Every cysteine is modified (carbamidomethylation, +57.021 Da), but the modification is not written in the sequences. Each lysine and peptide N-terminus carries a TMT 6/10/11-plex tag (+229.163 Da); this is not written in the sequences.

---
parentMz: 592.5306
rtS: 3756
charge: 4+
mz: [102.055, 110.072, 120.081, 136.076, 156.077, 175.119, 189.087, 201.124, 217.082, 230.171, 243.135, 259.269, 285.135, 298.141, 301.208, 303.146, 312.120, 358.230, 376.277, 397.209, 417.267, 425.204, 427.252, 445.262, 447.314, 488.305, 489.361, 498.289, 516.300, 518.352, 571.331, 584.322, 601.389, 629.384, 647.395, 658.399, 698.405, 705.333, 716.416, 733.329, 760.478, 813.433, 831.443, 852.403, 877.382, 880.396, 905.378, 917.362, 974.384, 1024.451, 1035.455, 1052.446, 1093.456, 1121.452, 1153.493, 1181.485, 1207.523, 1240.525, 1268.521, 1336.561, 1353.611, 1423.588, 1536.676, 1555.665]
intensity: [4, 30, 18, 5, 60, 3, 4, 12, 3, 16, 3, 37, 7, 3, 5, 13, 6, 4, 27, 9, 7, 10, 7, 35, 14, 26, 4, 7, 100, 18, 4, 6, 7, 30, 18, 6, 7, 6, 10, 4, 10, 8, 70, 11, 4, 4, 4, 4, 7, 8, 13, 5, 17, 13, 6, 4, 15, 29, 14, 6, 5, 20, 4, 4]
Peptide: AGSALSDISEGDNREEGFFH
Est. probability: 99%
Mods: only the fixed ones | Elemental formula: C98[13C]4H152N27[15N]O37 | Error: -1.9 ppm | Intensity explained: 61% | Cleavages seen: 12 of 19 | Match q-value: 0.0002 | Protein match: Uncharacterized protein YlbB (ylbB, O34682) | Residues: 129-148 | Protein's organism: Bacillus subtilis | Stretches of unproven order: G11-F18
Ions assigned: {"imm E": 102.055, "imm H": 110.072, "imm F": 120.081, "y1": 156.077, "internal-SE-CO": 189.087, "internal-LS": 201.124, "internal-SE": 217.082, "whole tag": 230.171, "y2-H2O": 285.135, "b1": 301.208, "y2": 303.146, "b2": 358.230, "a3": 417.267, "b3-H2O": 427.252, "b3": 445.262, "a4": 488.305, "b4-H2O": 498.289, "b4": 516.300, "a5": 601.389, "b5": 629.384, "b6-H2O": 698.405, "b6": 716.416, "b7-H2O": 813.433, "b7": 831.443, "y10": 1207.523, "y11": 1336.561, "y12": 1423.588, "y13": 1536.676}

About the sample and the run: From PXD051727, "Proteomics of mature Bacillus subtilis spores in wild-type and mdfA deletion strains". Biological source: Bacillus subtilis PY79. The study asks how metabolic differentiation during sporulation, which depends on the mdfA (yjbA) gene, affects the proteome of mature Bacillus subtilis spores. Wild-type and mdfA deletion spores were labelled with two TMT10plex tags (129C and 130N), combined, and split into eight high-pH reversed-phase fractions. Sample details: strain: PY79; material: mature spores; extract: high pH reversed-phase peptide fraction; fraction: 1. Proteolysis: trypsin. The experiment used Orbitrap Fusion as its mass spectrometer.